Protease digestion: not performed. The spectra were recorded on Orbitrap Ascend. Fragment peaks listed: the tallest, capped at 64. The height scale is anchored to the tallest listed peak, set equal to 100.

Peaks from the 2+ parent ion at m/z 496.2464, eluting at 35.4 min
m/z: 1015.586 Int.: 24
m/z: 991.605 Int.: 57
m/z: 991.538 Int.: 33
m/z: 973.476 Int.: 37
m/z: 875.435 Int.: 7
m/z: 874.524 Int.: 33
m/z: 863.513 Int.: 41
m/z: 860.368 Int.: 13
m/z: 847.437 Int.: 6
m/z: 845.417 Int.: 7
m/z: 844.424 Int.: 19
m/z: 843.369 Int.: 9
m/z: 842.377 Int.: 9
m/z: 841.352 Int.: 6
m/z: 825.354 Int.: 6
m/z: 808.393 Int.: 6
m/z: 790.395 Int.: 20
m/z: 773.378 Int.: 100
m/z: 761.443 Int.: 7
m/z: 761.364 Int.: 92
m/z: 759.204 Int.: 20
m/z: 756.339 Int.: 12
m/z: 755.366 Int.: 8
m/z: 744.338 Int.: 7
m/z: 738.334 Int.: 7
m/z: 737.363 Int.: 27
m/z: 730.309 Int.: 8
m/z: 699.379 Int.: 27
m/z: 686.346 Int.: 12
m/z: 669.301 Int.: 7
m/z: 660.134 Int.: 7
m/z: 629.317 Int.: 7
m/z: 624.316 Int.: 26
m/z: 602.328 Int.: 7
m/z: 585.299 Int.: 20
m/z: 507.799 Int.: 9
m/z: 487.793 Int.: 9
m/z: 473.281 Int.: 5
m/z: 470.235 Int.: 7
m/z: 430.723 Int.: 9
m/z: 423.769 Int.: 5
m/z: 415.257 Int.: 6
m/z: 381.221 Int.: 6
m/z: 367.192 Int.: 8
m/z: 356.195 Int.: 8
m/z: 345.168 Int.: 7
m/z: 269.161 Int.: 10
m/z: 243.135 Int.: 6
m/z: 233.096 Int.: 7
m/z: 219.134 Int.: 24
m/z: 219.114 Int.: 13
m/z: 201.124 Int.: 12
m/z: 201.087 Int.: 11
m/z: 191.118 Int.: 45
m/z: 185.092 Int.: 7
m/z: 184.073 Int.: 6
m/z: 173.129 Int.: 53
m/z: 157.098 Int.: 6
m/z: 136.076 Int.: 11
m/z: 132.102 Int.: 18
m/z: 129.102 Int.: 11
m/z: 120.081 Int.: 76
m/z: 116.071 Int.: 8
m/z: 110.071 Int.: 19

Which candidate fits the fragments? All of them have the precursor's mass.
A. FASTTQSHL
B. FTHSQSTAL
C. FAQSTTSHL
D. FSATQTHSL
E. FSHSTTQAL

Chosen: A (FASTTQSHL). The counts of b and y ions that match are 8 for A, 2 for B, 6 for C, 6 for D and 2 for E.

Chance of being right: 0.99
Assignments:
132.102,y1 +L
269.161,y2 +H
356.195,y3 +S
585.299,y5 +TQ
686.346,y6 +T
773.378,y7 +S
844.424,y8 +A
219.114,b2 +FA
755.366,y7-H2O
842.377,b8-H2O
843.369,b8-NH3
191.118,a2
110.071,immonium H
120.081,immonium F